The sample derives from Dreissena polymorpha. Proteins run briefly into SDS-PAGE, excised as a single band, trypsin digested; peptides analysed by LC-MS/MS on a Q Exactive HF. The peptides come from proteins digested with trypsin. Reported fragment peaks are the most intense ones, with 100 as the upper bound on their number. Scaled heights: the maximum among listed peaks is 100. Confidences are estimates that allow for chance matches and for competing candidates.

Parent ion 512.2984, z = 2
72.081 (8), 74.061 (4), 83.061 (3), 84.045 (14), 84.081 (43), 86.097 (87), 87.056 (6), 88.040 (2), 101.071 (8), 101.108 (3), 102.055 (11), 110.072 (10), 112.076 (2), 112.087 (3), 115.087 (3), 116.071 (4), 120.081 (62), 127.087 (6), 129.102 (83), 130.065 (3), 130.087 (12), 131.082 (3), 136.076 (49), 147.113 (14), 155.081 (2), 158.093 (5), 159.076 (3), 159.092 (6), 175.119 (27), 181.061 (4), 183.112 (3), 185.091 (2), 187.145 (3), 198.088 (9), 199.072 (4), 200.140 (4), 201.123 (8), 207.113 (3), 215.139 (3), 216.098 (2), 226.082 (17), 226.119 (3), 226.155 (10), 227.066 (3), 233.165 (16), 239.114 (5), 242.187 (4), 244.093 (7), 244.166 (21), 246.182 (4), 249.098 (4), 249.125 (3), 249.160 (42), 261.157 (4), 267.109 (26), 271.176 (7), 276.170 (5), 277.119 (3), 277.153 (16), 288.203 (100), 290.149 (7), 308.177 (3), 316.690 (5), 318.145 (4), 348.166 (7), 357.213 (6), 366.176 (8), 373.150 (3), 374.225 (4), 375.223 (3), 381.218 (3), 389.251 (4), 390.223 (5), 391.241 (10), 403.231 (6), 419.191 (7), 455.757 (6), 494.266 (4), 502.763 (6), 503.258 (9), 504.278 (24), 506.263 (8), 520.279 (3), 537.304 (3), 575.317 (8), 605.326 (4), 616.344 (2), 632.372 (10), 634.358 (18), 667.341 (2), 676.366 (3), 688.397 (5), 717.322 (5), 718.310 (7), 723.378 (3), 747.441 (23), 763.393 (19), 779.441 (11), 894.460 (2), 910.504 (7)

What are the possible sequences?
LYIKDFPK 99%

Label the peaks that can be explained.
[(84.081, "imm. K-NH3"), (86.097, "imm. L/I"), (88.040, "imm. D"), (101.108, "imm. K"), (120.081, "imm. F"), (129.102, "y1-H2O"), (130.087, "y1-NH3"), (136.076, "imm. Y"), (147.113, "y1"), (226.155, "y2-H2O"), (244.166, "y2"), (249.160, "a2"), (277.153, "b2"), (308.177, "b5-H2O++"), (357.213, "int. IKD"), (374.225, "y6++"), (455.757, "y7++"), (506.263, "y4"), (520.279, "int. YIKD"), (634.358, "y5"), (747.441, "y6"), (910.504, "y7")]

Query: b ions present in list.
b2.

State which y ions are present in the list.
y1, y2, y4, y5, y6 and y7.

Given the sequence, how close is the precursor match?
Taking 512.2973 as the calculated m/z, the error equals +2.1 ppm.